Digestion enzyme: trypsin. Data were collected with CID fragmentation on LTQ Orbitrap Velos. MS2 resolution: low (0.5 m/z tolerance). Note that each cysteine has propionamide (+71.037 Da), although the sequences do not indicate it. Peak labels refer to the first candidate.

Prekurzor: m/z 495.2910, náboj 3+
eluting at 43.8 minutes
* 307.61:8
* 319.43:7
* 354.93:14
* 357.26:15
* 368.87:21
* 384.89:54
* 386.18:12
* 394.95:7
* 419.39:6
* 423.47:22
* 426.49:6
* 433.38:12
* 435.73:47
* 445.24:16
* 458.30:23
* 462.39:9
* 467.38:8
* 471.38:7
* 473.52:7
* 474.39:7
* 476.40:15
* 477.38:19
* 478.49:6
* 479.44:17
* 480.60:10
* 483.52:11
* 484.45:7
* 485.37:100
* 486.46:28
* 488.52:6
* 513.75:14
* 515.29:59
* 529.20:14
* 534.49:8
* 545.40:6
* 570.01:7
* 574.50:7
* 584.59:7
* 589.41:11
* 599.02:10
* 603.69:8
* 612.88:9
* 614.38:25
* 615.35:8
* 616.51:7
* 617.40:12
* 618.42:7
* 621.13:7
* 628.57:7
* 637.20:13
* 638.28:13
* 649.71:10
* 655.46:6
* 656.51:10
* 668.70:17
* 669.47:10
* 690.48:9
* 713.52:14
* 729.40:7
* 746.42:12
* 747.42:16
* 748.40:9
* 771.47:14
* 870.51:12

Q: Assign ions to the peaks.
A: y7^2+ (357.26) | b7^2+ (386.18) | b8^2+ (435.73) | y4 (458.30) | b9-H2O^2+ (476.40) | b9^2+ (485.37) | b10^2+ (513.75) | y5 (515.29) | b12^2+ (599.02) | y6 (614.38) | y6 isotope (615.35) | b13^2+ (655.46) | y7 (713.52) | b7 (771.47) | b8 (870.51)

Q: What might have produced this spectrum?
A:
- VRDGETIVVGGLIR, near certain, 99%